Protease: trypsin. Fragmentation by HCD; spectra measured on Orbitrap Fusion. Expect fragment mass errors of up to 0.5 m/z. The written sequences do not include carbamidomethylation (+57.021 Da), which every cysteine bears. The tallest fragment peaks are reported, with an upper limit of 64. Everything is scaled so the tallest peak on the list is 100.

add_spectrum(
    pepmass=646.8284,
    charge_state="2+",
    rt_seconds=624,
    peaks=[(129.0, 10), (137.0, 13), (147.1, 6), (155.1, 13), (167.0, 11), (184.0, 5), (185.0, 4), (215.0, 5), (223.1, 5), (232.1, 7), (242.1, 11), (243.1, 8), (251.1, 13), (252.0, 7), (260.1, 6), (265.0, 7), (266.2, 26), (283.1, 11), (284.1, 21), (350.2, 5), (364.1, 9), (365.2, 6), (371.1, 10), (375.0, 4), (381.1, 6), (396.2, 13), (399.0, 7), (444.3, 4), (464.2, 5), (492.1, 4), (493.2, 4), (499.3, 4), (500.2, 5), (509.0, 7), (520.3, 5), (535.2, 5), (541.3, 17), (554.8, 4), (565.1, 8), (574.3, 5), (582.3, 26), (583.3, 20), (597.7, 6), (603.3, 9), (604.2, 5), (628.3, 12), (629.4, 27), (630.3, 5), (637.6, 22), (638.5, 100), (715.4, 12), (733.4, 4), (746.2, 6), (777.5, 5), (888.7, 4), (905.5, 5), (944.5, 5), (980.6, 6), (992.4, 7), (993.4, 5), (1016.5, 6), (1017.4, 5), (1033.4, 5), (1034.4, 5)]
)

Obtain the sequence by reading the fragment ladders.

The neutral mass calculated from the precursor m/z 646.8284 and charge 2+ is 1291.642 Da.

y series (read from the C-terminus; start 19.018, water plus a proton):
y(n) 155.1: +136.1 = an unread stretch
y(n) 284.1: +129.0 = E
y(n) 399.0: +114.9 = D
y(n) 535.2: +136.2 = an unread stretch
y(n) 777.5: +242.3 = a gap consistent with E + L/I, or K/Q + N
y(n) 905.5: +128.0 = K/Q
y(n) 1033.4: +127.9 = K/Q
Last y ion to whole peptide (MH+): 259.2 = a gap consistent with C(+57.02) + V, or K/Q + M

Together the steps give [259.2](K/Q)(K/Q)[242.3][136.2]DE[136.1], with each open stretch written as its mass.

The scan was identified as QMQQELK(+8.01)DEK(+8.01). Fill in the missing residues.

The gap of 259.2 is QM, calculated 259.099.
The gap of 242.3 is EL, calculated 242.127.
The gap of 136.2 is K(+8.01), calculated 136.109.
The gap of 136.1 is K(+8.01), calculated 136.109.
The whole peptide comes to 1291.641 Da, against 1291.642 measured.

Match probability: 0.99
Explained peaks:
y1-H2O	137.0
y1	155.1
a2	232.1
b2-H2O	242.1
b2	260.1
y2-H2O	266.2
y2	284.1
b3-NH3	371.1
y3-H2O	381.1
y3	399.0
b4-NH3	499.3
y4	535.2
b5-NH3	628.3
precursor-H2O++	637.6
y6	777.5
y7	905.5
b8-NH3	992.4
b8-NH3 13C	993.4
y8-NH3	1016.5
y8-NH3 13C	1017.4
y8	1033.4